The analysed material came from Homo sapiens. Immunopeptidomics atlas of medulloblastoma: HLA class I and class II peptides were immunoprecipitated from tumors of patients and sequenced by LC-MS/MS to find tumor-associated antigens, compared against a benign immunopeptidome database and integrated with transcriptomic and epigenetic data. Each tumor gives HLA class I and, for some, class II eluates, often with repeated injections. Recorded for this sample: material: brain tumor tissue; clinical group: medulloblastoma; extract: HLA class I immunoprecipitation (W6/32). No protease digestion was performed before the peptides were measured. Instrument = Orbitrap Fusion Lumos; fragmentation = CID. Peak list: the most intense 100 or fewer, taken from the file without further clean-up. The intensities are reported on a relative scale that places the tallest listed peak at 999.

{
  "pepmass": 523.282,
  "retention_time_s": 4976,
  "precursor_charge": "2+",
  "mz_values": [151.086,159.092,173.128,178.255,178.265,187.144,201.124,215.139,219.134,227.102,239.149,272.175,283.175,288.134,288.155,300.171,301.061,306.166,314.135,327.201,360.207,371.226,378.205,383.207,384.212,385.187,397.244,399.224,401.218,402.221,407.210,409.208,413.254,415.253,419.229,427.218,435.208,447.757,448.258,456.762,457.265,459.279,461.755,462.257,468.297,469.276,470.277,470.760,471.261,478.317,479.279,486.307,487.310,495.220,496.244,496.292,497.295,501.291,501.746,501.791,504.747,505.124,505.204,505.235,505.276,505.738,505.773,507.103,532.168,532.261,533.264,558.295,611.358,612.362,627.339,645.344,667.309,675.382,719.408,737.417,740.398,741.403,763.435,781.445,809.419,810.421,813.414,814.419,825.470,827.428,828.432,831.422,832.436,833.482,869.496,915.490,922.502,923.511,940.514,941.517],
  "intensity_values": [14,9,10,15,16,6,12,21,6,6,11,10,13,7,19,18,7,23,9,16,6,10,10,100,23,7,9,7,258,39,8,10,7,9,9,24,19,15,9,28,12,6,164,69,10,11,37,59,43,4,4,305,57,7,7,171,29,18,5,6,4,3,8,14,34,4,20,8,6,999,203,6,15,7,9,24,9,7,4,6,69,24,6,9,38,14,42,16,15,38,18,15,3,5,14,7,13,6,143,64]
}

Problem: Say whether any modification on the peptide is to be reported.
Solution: No, nothing to report.

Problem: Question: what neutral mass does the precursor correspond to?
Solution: 1044.549 Da, calculated as (m/z − 1.00728) × 2.

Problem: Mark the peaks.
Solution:
159.092,imm. W
187.144,a2
201.124,y2-H2O
215.139,b2
219.134,y2
227.102,PE internal
272.175,WL-CO internal
288.134,TW internal
288.155,y3-H2O
300.171,WL internal
306.166,y3
314.135,PES internal
383.207,b3-H2O
384.212,b3-H2O M+1
401.218,b3
402.221,b3 M+1
427.218,LPES internal
435.208,y4
496.292,b4-H2O
497.295,b4-H2O M+1
532.261,y5
533.264,y5 M+1
611.358,b5
612.362,b5 M+1
627.339,y6-H2O
645.344,y6
740.398,b6
741.403,b6 M+1
809.419,b7-H2O
810.421,b7-H2O M+1
813.414,y7-H2O
814.419,y7-H2O M+1
827.428,b7
828.432,b7 M+1
831.422,y7
922.502,b8-H2O
923.511,b8-H2O M+1
940.514,b8
941.517,b8 M+1

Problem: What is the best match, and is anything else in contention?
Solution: LTWLPESLS
P(correct): 0.99

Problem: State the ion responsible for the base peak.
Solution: m/z 532.261: y5, the last 5 residues (PESLS), charge 1+.